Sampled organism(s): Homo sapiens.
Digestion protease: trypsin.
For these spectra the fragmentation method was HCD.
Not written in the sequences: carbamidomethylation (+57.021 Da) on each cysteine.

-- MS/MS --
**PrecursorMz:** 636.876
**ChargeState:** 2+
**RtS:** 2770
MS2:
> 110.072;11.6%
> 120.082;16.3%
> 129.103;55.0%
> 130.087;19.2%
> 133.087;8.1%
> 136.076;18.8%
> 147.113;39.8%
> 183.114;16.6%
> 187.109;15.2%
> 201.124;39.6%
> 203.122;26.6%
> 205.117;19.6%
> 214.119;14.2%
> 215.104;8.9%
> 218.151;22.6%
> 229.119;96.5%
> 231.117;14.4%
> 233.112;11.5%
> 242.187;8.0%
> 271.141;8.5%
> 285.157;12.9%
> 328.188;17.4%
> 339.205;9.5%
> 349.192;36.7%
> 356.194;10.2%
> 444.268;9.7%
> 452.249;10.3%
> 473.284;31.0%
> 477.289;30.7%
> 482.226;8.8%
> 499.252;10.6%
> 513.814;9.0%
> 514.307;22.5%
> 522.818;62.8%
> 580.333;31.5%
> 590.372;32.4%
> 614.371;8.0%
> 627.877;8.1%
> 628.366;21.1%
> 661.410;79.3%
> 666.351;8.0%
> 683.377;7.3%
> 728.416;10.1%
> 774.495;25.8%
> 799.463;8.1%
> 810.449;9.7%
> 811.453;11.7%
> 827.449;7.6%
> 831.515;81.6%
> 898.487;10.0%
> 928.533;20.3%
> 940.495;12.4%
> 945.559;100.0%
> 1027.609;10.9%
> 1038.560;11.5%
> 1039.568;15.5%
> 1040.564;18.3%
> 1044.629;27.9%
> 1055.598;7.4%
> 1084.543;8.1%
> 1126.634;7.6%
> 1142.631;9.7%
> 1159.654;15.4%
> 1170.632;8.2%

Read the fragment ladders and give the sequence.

Precursor record: m/z 636.876 | charge 2+ | neutral mass 1271.737 Da.

From a start of water plus a proton (19.018), the y ions read from the C-terminal end:
y1 147.113: +128.095 = K
y2 218.151: +71.038 = A
y3 349.192: +131.041 = M
y4 477.289: +128.097 = K
y5 590.372: +113.083 = L/I
y6 661.410: +71.038 = A
y7 774.495: +113.085 = L/I
y8 831.515: +57.020 = G
y9 945.559: +114.044 = N
y10 1044.629: +99.070 = V
y11 1159.654: +115.025 = D
Difference between MH+ and the last y ion: 113.09 = L/I

Stepping through the b ions from the N-terminus, beginning from a proton (1.007):
b2 229.119: +228.112 = a gap consistent with D + L/I, or E + V, or M + P
b3 328.188: +99.069 = V
b5 499.252: +171.064 = a gap consistent with G + N
b7 683.377: +184.125 = a gap consistent with A + L/I
b 1055.598: +372.221 = residues not identified by this step
b 1126.634: +71.036 = A
Interval from the last b ion to the full peptide (MH+ less H2O): 128.10 = K

The matching sequence is LDVNGLALKMAK, which has a calculated mass of 1271.727 Da. The masses do not tell L from I, so that choice is not read from the ladders.

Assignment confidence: 0.99
Annotated peaks: 147.113 [y1]; 218.151 [y2]; 349.192 [y3]; 477.289 [y4]; 590.372 [y5]; 661.410 [y6]; 774.495 [y7]; 831.515 [y8]; 945.559 [y9]; 473.284 [y9++]; 1044.629 [y10]; 522.818 [y10++]; 1159.654 [y11]; 580.333 [y11++]; 229.119 [b2]; 328.188 [b3]; 499.252 [b5]; 683.377 [b7]; 1055.598 [b10]; 1126.634 [b11]; 129.103 [y1-H2O]; 130.087 [y1-NH3]; 928.533 [y9-NH3]; 1027.609 [y10-NH3]; 514.307 [y10-NH3++]; 1142.631 [y11-NH3]; 482.226 [b5-NH3]; 666.351 [b7-NH3]; 201.124 [a2]; 628.366 [parent-NH3++]; 187.109 [int. DV-CO]; 214.119 [int. VN]; 215.104 [int. DV]; 242.187 [int. LK]; 271.141 [int. VNG]; 285.157 [int. NGL]; 356.194 [int. NGLA]; 444.268 [int. ALKM]